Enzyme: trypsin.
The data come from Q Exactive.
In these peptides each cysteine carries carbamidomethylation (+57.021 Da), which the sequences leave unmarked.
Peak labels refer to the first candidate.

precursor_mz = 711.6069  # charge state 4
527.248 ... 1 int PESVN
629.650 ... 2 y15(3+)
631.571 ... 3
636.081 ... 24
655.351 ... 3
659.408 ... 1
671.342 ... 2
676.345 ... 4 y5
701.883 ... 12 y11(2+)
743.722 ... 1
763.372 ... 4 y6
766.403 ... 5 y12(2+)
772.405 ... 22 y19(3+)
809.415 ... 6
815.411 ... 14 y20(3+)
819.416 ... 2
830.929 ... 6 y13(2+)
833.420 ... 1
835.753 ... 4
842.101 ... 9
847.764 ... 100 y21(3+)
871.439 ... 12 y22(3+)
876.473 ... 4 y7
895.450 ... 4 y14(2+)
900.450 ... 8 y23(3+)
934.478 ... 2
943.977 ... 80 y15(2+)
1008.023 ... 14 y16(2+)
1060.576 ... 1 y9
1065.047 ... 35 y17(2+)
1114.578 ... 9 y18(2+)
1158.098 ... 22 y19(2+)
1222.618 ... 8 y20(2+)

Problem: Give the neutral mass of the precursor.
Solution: 2842.398 Da, which is the difference m/z − 1.00728 multiplied by 4.

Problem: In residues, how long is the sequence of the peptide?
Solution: A total of 25 residues.

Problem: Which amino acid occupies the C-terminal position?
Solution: That is arginine (R).

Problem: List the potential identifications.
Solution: GSSAPESVNKPEEEWRAILSPEQFR
ID confidence: 99%

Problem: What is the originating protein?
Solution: Peptide methionine sulfoxide reductase B2, chloroplastic (MSRB2, Q9C5C8), residues 66 to 90; number of other genes with the same peptide: 1.

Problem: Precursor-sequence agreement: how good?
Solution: Since the calculated m/z is 711.6044, the error works out to +3.5 ppm.